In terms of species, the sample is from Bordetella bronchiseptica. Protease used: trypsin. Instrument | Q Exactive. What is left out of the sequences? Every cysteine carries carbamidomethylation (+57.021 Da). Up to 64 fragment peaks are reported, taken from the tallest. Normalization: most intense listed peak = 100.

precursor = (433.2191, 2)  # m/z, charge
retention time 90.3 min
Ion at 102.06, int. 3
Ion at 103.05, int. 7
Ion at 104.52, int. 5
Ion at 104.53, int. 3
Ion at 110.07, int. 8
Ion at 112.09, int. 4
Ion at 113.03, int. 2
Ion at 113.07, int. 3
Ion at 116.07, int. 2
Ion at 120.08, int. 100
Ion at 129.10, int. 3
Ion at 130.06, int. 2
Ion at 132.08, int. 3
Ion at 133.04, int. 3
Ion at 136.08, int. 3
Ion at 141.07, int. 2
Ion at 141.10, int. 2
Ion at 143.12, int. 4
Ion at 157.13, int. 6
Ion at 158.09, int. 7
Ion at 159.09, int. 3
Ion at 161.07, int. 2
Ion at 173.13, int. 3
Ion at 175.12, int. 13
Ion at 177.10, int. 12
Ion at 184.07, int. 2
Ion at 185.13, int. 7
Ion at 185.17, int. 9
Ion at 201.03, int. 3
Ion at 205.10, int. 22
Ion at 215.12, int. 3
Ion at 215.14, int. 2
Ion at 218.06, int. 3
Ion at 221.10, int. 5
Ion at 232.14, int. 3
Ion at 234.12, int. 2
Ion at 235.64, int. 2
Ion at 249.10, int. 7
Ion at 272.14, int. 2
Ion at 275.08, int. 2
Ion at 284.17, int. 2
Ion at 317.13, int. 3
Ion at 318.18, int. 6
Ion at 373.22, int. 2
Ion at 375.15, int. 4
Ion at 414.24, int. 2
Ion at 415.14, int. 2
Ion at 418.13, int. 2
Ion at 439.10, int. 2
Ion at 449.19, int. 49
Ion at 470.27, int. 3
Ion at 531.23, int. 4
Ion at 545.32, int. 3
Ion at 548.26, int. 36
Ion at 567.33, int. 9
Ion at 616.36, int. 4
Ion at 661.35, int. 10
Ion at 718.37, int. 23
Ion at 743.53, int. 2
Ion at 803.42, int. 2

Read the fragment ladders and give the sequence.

Charge 2+ and m/z 433.2191 put the neutral mass of the precursor at 864.424 Da.

In the y series, reading runs from the C-terminus and begins at water plus a proton (19.018):
y1 175.12: +156.10 = R
y2 232.14: +57.02 = G
y4 449.19: +217.05 = a mass that would fit C(+57.02) + G
y5 548.26: +99.07 = V
y6 661.35: +113.09 = L/I
y7 718.37: +57.02 = G
What is left from the last y ion to MH+: 147.06 = F

The b series is read from the N-terminus and starts from a proton (1.007):
b2 205.10: +204.09 = a mass that would fit F + G
b3 318.18: +113.08 = L/I

Putting the steps together: FGLV<217.05>GR. This is not a full sequence. Mass does not tell L from I, so L stands for either.

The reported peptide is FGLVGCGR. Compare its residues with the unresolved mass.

217.05: GC[+57.0215], 217.052 by calculation
Calculated mass 864.428 Da; observed 864.424 Da.

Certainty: very high
Assigned peaks: 120.08 immonium F, 449.19 y4, 548.26 y5, 718.37 y7, 205.10 b2, 175.12 y1, 177.10 a2, 661.35 y6, 158.09 y1-NH3, 318.18 b3, 112.09 immonium R-NH3, 375.15 y3-NH3, 531.23 y5-NH3, 218.06 internal-GC, 317.13 internal-VGC, 215.12 y2-NH3, 232.14 y2, 133.04 immonium C(cam), 275.08 internal-GCG